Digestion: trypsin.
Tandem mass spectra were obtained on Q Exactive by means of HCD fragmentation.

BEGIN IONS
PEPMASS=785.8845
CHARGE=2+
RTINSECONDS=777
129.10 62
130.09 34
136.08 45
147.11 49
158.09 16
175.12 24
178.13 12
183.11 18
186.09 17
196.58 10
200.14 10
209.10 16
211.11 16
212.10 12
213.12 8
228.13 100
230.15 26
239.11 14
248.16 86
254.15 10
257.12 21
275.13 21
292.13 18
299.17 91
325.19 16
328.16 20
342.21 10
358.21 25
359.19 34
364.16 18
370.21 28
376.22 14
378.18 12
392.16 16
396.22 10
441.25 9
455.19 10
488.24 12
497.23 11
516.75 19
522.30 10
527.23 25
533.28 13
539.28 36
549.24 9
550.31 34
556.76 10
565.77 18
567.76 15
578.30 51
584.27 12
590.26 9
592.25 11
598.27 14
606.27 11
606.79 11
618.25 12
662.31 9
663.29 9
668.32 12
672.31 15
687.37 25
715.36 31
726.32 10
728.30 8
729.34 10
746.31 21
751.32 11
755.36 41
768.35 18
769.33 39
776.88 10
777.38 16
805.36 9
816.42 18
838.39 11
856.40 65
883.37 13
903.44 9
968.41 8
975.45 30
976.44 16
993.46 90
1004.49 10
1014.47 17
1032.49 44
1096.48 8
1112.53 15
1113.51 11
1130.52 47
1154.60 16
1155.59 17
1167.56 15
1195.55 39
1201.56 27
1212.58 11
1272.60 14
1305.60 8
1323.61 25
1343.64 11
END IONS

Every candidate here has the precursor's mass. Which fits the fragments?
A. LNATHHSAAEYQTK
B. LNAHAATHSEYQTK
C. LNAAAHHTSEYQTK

The answer is C.

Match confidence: confident, 99%
Annotated peaks: 129.10 = y1-H2O | 130.09 = y1-NH3 | 136.08 = Y immonium | 147.11 = y1 | 158.09 = internal NA-CO | 186.09 = internal NA | 200.14 = a2 | 209.10 = internal AH | 211.11 = b2-NH3 | 228.13 = b2 | 230.15 = y2-H2O | 239.11 = internal HT | 248.16 = y2 | 257.12 = internal NAA | 275.13 = internal HH | 292.13 = internal YQ | 299.17 = b3 | 328.16 = internal NAAA | 342.21 = a4 | 358.21 = y3-H2O | 359.19 = y3-NH3 | 370.21 = b4 | 376.22 = y3 | 441.25 = b5 | 455.19 = internal HTSE | 497.23 = y8^2 | 516.75 = b10^2 | 539.28 = y4 | 556.76 = y9-H2O^2 | 565.77 = y9^2 | 578.30 = b6 | 598.27 = b11^2 | 662.31 = b12^2 | 668.32 = y5 | 687.37 = a7 | 715.36 = b7 | 729.34 = y13^2 | 755.36 = y6 | 776.88 = parent-H2O^2 | 777.38 = parent-NH3^2 | 816.42 = b8 | 838.39 = y7-H2O | 856.40 = y7 | 903.44 = b9 | 975.45 = y8-H2O | 976.44 = y8-NH3 | 993.46 = y8 | 1004.49 = a10 | 1014.47 = b10-H2O | 1032.49 = b10 | 1113.51 = y9-NH3 | 1130.52 = y9 | 1195.55 = b11 | 1201.56 = y10 | 1272.60 = y11 | 1305.60 = b12-H2O | 1323.61 = b12 | 1343.64 = y12